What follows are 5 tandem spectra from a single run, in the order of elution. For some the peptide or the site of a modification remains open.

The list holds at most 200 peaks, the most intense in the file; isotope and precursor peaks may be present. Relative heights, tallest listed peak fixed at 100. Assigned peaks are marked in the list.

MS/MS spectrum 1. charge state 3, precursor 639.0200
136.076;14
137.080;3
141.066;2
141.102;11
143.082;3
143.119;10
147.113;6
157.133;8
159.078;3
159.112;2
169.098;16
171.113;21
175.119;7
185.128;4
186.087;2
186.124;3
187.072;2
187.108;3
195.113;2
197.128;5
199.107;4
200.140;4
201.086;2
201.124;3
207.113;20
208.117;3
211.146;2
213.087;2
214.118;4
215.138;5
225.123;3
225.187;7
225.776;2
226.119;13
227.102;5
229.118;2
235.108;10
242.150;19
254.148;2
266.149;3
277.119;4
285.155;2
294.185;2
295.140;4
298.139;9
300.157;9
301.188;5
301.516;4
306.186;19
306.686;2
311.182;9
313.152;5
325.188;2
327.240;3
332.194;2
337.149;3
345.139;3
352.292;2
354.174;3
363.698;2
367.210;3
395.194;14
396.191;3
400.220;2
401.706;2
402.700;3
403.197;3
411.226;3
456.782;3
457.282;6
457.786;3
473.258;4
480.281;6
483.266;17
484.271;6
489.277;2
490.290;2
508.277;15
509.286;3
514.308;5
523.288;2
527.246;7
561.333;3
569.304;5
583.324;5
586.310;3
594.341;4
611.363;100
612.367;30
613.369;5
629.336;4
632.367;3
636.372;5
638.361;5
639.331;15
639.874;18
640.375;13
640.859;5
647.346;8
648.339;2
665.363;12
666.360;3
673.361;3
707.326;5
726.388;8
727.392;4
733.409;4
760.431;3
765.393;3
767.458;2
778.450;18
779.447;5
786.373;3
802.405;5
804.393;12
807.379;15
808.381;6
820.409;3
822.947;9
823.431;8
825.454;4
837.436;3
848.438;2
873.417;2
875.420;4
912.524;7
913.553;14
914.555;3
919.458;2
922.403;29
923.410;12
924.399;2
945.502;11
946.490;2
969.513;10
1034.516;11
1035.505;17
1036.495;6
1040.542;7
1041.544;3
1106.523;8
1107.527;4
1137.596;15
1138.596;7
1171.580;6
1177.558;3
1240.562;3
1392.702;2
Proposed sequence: no reliable match
Seems to contain ions of: VAAIDC(cam)GTNSIR [z=2] - 171.113 -> b2; 175.119 -> y1; 242.150 -> b3; 489.277 -> y4; 647.346 -> y6; 807.379 -> y7; 922.403 -> y8; 1106.523 -> y10; 1177.558 -> y11

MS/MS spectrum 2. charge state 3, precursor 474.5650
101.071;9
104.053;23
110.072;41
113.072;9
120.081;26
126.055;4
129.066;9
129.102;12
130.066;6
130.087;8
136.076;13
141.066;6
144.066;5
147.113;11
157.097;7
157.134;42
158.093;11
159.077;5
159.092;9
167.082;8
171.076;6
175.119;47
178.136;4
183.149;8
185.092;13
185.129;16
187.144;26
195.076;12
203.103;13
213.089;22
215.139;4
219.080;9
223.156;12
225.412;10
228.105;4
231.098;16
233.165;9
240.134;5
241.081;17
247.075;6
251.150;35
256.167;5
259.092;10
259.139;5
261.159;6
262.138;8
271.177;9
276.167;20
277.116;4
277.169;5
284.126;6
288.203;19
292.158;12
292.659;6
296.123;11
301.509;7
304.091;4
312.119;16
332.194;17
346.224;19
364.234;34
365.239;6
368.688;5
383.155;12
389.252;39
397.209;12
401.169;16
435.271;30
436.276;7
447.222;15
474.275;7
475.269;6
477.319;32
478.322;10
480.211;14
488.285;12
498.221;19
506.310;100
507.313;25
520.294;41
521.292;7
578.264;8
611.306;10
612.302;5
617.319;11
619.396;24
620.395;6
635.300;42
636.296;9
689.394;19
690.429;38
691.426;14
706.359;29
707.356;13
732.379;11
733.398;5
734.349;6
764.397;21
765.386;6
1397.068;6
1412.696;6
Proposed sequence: no reliable match

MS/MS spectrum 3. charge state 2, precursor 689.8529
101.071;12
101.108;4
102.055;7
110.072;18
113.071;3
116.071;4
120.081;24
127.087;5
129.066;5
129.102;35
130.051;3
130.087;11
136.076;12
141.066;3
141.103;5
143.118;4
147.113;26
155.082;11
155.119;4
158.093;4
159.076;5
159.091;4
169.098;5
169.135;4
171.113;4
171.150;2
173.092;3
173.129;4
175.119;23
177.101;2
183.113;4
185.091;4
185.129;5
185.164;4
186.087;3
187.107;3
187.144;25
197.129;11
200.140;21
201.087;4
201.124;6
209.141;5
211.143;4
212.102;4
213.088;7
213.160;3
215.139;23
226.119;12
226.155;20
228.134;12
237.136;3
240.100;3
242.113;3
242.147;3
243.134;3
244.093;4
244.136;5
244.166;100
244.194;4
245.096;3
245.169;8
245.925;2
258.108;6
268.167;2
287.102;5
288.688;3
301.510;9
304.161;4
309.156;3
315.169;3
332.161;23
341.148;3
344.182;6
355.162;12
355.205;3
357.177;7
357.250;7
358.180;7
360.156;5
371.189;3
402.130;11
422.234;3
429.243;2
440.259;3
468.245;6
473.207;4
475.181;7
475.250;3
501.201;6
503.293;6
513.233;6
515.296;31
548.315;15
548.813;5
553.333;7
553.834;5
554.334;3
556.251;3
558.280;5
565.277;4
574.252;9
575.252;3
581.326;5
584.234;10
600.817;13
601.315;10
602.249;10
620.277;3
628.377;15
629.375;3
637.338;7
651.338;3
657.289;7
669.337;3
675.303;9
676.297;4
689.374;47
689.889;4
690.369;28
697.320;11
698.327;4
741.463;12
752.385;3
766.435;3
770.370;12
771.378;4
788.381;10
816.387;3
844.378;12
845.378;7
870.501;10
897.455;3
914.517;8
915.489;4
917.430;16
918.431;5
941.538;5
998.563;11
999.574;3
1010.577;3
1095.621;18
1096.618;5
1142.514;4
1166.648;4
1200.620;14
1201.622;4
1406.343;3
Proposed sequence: not identified

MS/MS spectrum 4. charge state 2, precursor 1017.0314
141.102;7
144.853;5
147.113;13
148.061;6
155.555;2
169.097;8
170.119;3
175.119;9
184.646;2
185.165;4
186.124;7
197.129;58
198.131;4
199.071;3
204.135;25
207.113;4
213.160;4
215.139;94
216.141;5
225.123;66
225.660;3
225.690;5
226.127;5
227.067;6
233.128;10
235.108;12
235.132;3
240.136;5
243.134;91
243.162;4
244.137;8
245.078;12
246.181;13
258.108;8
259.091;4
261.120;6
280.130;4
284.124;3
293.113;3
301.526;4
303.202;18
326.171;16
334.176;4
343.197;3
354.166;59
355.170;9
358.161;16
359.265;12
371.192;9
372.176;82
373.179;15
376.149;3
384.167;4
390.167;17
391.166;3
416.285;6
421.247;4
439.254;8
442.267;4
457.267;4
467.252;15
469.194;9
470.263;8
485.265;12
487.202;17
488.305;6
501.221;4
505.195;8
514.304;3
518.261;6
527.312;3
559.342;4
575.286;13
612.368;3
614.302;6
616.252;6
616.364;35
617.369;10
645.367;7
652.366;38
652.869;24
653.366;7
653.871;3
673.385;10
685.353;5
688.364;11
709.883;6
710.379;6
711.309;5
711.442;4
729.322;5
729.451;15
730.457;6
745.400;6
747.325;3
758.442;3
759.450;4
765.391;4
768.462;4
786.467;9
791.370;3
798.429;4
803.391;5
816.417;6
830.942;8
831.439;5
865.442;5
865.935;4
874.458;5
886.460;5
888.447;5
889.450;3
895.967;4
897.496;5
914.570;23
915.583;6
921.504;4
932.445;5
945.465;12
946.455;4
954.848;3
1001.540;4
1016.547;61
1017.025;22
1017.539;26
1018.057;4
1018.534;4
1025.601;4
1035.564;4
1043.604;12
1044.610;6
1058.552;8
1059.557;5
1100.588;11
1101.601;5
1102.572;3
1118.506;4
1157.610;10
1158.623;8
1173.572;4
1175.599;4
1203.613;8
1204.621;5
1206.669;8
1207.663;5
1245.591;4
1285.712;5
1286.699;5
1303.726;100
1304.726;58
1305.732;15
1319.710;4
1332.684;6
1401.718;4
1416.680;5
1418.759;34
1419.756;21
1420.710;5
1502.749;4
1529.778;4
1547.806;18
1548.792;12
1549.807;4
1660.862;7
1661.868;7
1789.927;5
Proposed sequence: unknown

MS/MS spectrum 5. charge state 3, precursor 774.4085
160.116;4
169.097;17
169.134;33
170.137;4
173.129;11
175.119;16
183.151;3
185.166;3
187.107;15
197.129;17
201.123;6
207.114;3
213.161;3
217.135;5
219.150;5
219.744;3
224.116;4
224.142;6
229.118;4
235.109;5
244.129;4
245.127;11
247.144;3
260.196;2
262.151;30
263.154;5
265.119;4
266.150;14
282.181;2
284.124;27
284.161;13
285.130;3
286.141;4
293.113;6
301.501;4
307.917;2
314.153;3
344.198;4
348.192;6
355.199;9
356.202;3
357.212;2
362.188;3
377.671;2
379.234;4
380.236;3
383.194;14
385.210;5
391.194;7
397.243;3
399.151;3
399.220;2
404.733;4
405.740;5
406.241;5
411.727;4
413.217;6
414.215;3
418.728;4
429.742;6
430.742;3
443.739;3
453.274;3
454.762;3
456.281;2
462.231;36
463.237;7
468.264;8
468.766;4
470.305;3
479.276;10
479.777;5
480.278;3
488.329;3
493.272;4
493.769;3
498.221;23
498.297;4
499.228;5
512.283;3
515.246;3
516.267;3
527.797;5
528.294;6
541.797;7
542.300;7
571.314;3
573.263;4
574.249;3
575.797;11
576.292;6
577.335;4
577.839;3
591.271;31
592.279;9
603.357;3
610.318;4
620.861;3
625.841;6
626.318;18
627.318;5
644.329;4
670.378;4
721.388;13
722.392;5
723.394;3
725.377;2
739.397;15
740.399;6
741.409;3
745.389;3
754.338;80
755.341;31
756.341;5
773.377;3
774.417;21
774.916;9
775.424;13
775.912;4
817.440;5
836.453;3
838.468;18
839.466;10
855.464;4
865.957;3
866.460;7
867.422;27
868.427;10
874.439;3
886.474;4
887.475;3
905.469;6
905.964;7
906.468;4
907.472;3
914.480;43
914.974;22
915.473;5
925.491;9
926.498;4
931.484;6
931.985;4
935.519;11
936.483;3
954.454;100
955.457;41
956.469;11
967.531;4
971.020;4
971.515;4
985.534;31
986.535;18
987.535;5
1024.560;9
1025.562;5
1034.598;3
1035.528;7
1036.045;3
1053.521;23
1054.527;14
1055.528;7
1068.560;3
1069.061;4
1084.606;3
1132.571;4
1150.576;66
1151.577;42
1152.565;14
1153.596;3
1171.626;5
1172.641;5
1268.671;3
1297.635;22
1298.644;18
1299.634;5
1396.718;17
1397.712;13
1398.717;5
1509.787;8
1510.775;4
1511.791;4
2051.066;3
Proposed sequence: unidentified

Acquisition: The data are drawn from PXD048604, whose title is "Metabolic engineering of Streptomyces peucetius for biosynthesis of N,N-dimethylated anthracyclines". The analysed material came from Streptomyces peucetius subsp. caesius. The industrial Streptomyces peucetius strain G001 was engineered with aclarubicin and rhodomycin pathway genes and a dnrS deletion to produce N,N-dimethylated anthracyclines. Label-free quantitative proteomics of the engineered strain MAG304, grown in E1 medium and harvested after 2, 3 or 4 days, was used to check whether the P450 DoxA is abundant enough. Digestion: trypsin. Measured on Q Exactive HF (HCD).